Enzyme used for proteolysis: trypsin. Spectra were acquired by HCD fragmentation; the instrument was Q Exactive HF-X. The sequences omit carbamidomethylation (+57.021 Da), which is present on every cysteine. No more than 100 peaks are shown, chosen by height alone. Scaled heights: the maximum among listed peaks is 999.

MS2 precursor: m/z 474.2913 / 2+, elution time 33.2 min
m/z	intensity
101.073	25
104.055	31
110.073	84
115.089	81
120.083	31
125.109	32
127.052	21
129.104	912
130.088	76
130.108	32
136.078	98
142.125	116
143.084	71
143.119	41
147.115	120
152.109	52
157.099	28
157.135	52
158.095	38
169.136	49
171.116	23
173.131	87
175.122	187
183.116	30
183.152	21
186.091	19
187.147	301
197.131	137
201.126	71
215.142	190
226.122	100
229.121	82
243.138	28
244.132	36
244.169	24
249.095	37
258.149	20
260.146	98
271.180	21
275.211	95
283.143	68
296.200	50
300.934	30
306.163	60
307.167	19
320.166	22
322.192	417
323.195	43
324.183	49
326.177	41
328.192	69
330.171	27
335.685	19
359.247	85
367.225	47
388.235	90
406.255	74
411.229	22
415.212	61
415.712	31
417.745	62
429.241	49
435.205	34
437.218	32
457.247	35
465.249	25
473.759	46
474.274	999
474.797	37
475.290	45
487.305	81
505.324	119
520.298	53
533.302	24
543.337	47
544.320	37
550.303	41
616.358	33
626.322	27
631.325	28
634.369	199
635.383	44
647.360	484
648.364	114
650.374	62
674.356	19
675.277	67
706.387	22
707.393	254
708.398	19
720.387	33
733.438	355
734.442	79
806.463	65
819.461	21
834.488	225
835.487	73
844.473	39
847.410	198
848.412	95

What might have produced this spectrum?
LTVEVMKK
Confidence in the match: very strong
Not ruled out: nothing close

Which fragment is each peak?
147.115: y1 | 275.211: y2 | 406.255: y3 | 505.324: y4 | 634.369: y5 | 733.438: y6 | 367.225: y6(2+) | 834.488: y7 | 417.745: y7(2+) | 215.142: b2 | 129.104: y1-18 | 130.088: y1-17 | 616.358: y5-18 | 197.131: b2-18 | 296.200: b3-18 | 187.147: a2 | 328.192: internal VEV | 330.171: internal TVE | 429.241: internal TVEV | 104.055: immonium M | 130.108: y1-18+i | 734.442: y6+i | 835.487: y7+i
Apparently also in the isolation window: AAVGYVVNR [z=2] - 143.084: b2 | 175.122: y1 | 388.235: y3 | 487.305: y4 | 650.374: y5 | 707.393: y6 | 806.463: y7